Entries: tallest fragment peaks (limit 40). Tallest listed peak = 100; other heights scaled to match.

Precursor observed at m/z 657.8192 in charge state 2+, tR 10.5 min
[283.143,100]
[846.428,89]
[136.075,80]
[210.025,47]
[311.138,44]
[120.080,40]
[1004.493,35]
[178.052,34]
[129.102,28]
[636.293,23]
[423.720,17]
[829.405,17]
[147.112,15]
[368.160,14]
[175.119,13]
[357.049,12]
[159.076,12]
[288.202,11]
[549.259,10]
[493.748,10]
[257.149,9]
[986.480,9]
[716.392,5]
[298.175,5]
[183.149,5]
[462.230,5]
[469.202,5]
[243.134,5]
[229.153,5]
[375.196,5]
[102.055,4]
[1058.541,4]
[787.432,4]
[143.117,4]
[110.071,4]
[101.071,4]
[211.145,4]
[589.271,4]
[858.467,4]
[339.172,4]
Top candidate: YFGTPLSSSNNK
Conf.: 0.99
Modified residues: none
Elemental formula: C58H87N15O20
Mass error: -1.0 ppm
Matched intensity: 76%
Cleavages seen: 8 of 11
Protein: SH3 domain-containing protein (docA, Q54DS6)
Organism: Dictyostelium discoideum
Peak annotations:
y1: 147.112
y3: 375.196
y4: 462.230
y5: 549.259
y6: 636.293
y8: 846.428
y8++: 423.720
y10: 1004.493
b2: 311.138
b3: 368.160
b4: 469.202
y1-H2O: 129.102
y8-NH3: 829.405
y10-H2O: 986.480
y10-H2O++: 493.748
a2: 283.143
internal GT: 159.076
internal PL-CO: 183.149
internal PL: 211.145
internal PLS: 298.175
F immonium: 120.080
Y immonium: 136.075

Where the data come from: Species in the dataset: Dictyostelium discoideum and Salmonella enterica subsp. enterica serovar Typhimurium str. 14028S. Sample details: fraction: gel slice 2. Digestion was done with trypsin. Fragmentation was carried out by HCD, with Q Exactive as the instrument.